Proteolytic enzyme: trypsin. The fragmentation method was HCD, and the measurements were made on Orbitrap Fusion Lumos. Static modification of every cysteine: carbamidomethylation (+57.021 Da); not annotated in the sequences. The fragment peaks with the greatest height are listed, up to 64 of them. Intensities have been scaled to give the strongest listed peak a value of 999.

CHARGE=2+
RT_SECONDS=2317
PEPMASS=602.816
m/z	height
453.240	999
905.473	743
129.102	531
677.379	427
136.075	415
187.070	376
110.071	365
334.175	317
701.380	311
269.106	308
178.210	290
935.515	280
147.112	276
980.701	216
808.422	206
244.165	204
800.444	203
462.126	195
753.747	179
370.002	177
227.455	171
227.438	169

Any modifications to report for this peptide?
No, none.

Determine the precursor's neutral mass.
Computed: 1203.617 Da. Method: (m/z − 1.00728) × 2.

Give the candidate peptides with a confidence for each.
DALPMLTSTQK - 99%

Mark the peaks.
ion	m/z
y1-H2O	129.102
y1	147.112
b2	187.070
y8 2+	453.240
y6	677.379
y7	808.422
y8	905.473

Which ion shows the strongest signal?
The m/z 453.240 peak is y8 2+, meaning the last 8 residues (PMLTSTQK), charge 2+.